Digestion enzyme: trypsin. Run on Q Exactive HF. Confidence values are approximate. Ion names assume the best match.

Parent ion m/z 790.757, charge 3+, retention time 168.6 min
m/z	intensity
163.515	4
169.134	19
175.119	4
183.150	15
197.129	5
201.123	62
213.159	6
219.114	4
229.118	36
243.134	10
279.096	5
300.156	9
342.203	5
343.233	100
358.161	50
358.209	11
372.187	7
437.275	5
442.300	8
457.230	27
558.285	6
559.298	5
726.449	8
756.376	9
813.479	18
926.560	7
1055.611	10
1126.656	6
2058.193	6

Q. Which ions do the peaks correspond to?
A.
ion	m/z
y3 +PVK	343.233
y4 +V	442.300
y7 +GNL	726.449
y8 +S	813.479
y9 +L	926.560
y10 +E	1055.611
y11 +A	1126.656
b2 +DI	229.118
b3 +E	358.161
b4 +V	457.230
b7 +LEG	756.376
a2	201.123
internal VP-CO	169.134
internal VP	197.129
internal VL	213.159
internal FA	219.114
internal IE	243.134
internal LEG	300.156
internal IEV	342.203
internal LSGN	372.187

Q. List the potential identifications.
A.
1. DIEVLEGMPLFAELSGNLVPVK | 0.99

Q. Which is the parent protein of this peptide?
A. Ankyrin-1 (Ank1, Q02357), residues 1280 to 1301.

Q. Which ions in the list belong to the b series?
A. b2, b3, b4 and b7.

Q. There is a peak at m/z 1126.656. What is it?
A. The peak at m/z 1126.656 is the ion y11, which here means the last 11 residues (AELSGNLVPVK), charge 1+.

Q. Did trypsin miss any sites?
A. Zero missed sites.